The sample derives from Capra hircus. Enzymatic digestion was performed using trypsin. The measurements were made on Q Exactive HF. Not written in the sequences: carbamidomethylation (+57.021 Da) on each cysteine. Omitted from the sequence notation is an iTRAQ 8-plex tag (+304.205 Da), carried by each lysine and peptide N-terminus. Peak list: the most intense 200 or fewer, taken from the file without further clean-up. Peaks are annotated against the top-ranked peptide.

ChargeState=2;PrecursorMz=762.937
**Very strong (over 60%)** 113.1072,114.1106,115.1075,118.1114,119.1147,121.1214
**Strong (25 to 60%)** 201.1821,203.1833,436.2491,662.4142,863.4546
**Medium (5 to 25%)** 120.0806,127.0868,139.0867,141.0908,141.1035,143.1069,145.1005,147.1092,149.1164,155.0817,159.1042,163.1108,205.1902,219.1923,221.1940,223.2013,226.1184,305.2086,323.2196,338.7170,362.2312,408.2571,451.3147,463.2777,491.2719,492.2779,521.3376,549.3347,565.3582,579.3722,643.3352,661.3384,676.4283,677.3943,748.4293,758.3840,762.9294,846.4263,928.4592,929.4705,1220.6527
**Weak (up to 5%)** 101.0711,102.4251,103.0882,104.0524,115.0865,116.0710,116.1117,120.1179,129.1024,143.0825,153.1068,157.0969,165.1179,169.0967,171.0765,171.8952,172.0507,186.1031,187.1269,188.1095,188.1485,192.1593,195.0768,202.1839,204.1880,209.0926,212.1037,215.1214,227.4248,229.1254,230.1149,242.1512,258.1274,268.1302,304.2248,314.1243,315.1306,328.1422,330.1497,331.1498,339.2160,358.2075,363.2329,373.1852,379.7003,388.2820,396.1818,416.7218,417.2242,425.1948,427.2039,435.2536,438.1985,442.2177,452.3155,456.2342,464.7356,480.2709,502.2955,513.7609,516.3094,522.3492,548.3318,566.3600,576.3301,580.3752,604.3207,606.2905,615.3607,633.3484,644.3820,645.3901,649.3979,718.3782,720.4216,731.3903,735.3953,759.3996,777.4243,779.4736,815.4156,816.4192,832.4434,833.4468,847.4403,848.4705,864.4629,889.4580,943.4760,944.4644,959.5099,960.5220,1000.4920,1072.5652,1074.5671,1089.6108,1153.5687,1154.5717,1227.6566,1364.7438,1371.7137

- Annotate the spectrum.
  101.07 [imm(Q)] | 104.05 [imm(M)] | 113.11 [reporter] | 114.11 [reporter] | 115.11 [reporter] | 116.11 [reporter] | 118.11 [reporter] | 119.11 [reporter] | 120.12 [reporter] | 121.12 [reporter] | 305.21 [intact tag] | 315.13 [internal QAD] | 408.26 [a(1)] | 436.25 [b(1)] | 451.31 [y(1)] | 452.32 [y(1) isotope] | 521.34 [a(2)] | 548.33 [y(2)-NH3] | 549.33 [b(2)] | 565.36 [y(2)] | 645.39 [y(3)-NH3] | 649.40 [a(3)] | 662.41 [y(3)] | 677.39 [b(3)] | 731.39 [b(4)-NH3] | 748.43 [b(4)] | 762.93 [parent++] | 777.42 [y(4)] | 846.43 [b(5)-NH3] | 848.47 [y(5)] | 863.45 [b(5)] | 864.46 [b(5) isotope] | 943.48 [b(6)-NH3] | 959.51 [y(6)-NH3] | 1074.57 [b(7)] | 1089.61 [y(7)]

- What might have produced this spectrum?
  1. MLQADPNK - very high, 99%

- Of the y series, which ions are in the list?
  y1, y2, y3, y4, y5 and y7.